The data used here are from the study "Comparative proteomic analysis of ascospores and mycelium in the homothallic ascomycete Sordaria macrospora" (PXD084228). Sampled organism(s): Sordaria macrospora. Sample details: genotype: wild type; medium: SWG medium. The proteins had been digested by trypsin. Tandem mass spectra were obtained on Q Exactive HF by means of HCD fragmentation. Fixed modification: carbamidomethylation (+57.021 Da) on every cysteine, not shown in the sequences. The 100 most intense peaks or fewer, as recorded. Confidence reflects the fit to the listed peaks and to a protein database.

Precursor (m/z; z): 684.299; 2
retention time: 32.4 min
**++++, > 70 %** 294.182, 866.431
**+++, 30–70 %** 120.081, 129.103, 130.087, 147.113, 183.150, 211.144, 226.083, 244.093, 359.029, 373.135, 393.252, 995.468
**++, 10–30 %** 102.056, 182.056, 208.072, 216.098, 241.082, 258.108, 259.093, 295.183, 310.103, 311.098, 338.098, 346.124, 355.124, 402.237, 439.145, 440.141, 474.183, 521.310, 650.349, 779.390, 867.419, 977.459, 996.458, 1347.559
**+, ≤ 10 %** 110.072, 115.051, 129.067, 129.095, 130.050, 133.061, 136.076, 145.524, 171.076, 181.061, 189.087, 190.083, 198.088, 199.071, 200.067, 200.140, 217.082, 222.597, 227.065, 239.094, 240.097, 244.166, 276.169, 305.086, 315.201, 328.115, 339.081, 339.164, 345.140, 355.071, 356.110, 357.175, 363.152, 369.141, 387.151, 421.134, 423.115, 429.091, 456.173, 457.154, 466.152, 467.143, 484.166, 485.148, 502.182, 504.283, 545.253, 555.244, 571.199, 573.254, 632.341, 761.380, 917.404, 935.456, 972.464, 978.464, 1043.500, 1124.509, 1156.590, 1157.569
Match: [+27.9949]-TNEESEEQVFK (confidence 0.90)
Molecular formula: C57H86N14O25; Share of listed intensity explained: 65%; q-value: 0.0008; Species: Sordaria macrospora; Observed mass: 1366.583 Da; Residues the ladder does not order: none
Annotated peaks: 102.056 a1 | 120.081 Imm-F | 129.103 y1-H2O | 130.050 b1 | 130.087 y1-NH3 | 147.113 y1 | 189.087 int ES-CO | 199.071 int ES-H2O | 216.098 a2 | 217.082 int ES | 226.083 b2-H2O | 227.065 b2-NH3 | 240.097 int EQ-H2O | 241.082 int EE-H2O | 244.093 b2 | 258.108 int EQ | 259.093 int EE | 276.169 y2-H2O | 294.182 y2 | 295.183 y2 13C | 328.115 int EES-H2O | 339.164 int EQV-H2O | 345.140 a3 | 346.124 int EES | 355.124 b3-H2O | 356.110 b3-NH3 | 357.175 int EQV | 369.141 int EEQ-H2O | 373.135 b3 | 387.151 int EEQ | 393.252 y3 | 474.183 a4 | 484.166 b4-H2O | 485.148 b4-NH3 | 502.182 b4 | 504.283 y4-NH3 | 521.310 y4 | 571.199 b5-H2O | 632.341 y5-H2O | 650.349 y5 | 761.380 y6-H2O | 779.390 y6 | 866.431 y7 | 977.459 y8-H2O | 978.464 y8-H2O 13C | 995.468 y8 | 1124.509 y9